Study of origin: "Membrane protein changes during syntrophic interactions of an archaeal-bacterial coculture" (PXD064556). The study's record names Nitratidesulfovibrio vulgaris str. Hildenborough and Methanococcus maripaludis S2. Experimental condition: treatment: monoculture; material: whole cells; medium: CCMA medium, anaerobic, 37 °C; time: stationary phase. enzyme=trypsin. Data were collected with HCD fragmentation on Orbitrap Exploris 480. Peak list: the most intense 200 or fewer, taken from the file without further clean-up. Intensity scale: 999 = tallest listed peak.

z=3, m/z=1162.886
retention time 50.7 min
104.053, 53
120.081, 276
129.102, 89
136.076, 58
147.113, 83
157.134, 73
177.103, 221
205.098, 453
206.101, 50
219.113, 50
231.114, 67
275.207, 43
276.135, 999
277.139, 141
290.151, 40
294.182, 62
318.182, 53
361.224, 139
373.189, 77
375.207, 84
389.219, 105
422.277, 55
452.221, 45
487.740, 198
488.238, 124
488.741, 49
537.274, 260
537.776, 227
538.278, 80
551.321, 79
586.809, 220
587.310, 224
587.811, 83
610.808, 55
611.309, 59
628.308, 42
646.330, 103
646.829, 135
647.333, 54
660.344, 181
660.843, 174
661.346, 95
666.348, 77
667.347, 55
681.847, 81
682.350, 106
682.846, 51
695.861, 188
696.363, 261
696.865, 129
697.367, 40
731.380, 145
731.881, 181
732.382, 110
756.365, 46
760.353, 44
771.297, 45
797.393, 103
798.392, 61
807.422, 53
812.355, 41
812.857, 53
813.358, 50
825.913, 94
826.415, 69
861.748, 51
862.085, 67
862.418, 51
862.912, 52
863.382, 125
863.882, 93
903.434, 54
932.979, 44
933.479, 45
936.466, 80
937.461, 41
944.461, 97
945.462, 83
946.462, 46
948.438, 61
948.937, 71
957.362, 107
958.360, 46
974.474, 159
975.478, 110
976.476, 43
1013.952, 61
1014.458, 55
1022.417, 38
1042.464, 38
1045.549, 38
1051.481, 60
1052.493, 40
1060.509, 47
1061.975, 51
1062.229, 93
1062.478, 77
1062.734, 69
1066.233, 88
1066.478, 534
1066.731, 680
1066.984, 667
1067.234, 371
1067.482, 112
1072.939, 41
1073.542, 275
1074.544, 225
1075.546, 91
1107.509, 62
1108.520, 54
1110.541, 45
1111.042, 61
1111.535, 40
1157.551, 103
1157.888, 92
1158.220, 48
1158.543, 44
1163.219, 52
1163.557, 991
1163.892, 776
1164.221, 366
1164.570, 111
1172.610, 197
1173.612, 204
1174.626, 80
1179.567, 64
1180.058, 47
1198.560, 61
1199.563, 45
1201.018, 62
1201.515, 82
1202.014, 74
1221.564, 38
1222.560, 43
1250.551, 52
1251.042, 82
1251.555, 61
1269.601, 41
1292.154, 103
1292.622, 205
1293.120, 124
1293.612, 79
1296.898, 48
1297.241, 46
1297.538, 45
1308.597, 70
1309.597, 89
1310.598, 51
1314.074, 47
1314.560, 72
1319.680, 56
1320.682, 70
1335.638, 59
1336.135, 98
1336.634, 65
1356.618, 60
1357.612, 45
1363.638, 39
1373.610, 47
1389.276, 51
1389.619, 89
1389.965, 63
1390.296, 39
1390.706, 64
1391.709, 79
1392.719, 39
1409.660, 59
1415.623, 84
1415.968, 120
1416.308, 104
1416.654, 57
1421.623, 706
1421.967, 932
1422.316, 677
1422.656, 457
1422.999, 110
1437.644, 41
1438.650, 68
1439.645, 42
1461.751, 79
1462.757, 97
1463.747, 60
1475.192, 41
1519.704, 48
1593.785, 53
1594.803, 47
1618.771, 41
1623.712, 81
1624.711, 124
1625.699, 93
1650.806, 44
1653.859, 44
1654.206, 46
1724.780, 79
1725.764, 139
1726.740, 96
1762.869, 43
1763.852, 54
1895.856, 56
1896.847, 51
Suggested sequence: VRGEGEQFAVVFAAMGITGEESNYFMDEFKK
Probability: 99%
Also possible: n/a
Modifications: none | Formula: C156H232N38O49S2 | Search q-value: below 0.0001 | Measured neutral mass: 3485.636 Da
Explained peaks:
imm M: 104.05
b2-NH3 2+: 120.08
y1-H2O: 129.10
imm Y: 136.08
y1: 147.11
y2: 275.21
internal FAA: 290.15
internal FAV: 318.18
internal AMGI: 373.19
internal VFAA: 389.22
y3: 422.28
b8 2+: 452.22
b9 2+: 487.74
b9 2+ isotope: 488.24
b9 2+ 2nd isotope: 488.74
b10 2+: 537.27
b10 2+ isotope: 537.78
b10 2+ 2nd isotope: 538.28
y4: 551.32
b11 2+: 586.81
b11 2+ isotope: 587.31
b11 2+ 2nd isotope: 587.81
b6: 628.31
b12 2+: 660.34
b12 2+ isotope: 660.84
b12 2+ 2nd isotope: 661.35
y5: 666.35
y5 isotope: 667.35
b13 2+: 695.86
b13 2+ isotope: 696.36
b13 2+ 2nd isotope: 696.87
b13 2+ 3rd isotope: 697.37
b14 2+: 731.38
b14 2+ isotope: 731.88
b14 2+ 2nd isotope: 732.38
b7: 756.37
y6: 797.39
y6 isotope: 798.39
y13 2+: 812.36
y13 2+ isotope: 812.86
y13 2+ 2nd isotope: 813.36
b8: 903.43
y7: 944.46
y7 isotope: 945.46
y7 2nd isotope: 946.46
b9: 974.47
b9 isotope: 975.48
b9 2nd isotope: 976.48
a10: 1045.55
b10: 1073.54
b10 isotope: 1074.54
b10 2nd isotope: 1075.55
b11: 1172.61
b11 isotope: 1173.61
y21-H2O 2+: 1198.56
y9: 1221.56
y9 isotope: 1222.56
y23 2+: 1292.62
y23 2+ isotope: 1293.12
y23 2+ 2nd isotope: 1293.61
y10: 1308.60
y10 isotope: 1309.60
y10 2nd isotope: 1310.60
b12: 1319.68
b12 isotope: 1320.68
b13: 1390.71
b13 isotope: 1391.71
b13 2nd isotope: 1392.72
y11: 1437.64
y11 isotope: 1438.65
y11 2nd isotope: 1439.65
b14: 1461.75
b14 isotope: 1462.76
y13: 1623.71
y13 isotope: 1624.71